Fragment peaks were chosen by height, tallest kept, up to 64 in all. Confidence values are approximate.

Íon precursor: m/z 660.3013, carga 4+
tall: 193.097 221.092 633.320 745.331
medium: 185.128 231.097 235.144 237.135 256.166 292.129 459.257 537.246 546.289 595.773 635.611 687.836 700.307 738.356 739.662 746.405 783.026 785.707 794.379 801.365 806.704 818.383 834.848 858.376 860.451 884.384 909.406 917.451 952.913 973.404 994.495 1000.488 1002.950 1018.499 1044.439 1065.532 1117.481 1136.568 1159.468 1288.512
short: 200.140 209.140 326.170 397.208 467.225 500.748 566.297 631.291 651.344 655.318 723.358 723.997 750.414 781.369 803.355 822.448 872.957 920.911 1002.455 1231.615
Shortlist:
#1 GYAITEVHVSVGHEDAN(deam)GTYTM(ox)NR - 0.99
Mods: deamidation on N17 and oxidation on M22; Formula: C111H168N32O41S; Calculated monoisotopic mass: 2637.1765 Da; Precursor mass error: -0.2 ppm; Matched intensity: 59%; Cleavages seen: 14 of 23; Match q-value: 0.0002; Source protein: OsmC family peroxiredoxin (H16_B0150, Q0K4W8); Residues: 66-89; Protein's organism: Cupriavidus necator; Measured neutral mass: 2637.176 Da
Matched peaks: 193.097 (a2); 221.092 (b2); 745.331 (y20³⁺); 292.129 (b3); 858.376 (y7); 973.404 (y8); 806.704 (y22³⁺); 952.913 (y17²⁺); 185.128 (internal-AI); 884.384 (y16²⁺); 783.026 (y21³⁺); 834.848 (y15²⁺); 1159.468 (y10); 537.246 (y4); 1044.439 (y9); 231.097 (internal-TE); 700.307 (y5); 794.379 (y7-CH4SO); 237.135 (internal-VH); 909.406 (y8-CH4SO); 1002.950 (y18²⁺+i); 635.611 (y17³⁺); 1288.512 (y11); 467.225 (internal-TEVH); 209.140 (internal-VH-CO); 1002.455 (y18²⁺); 920.911 (y17-CH4SO²⁺)

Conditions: Organism: Cupriavidus necator H16. The sample: strain: H16 (DSM 428); genome: GCA_000009285.2; material: whole cells; setting: chemostat steady state; medium: minimal medium, ammonium limitation (fructose carbon source); dilution rate: 0.20 per hour. Proteolysis: trypsin. MS instrument: Q Exactive HF | fragmentation: HCD.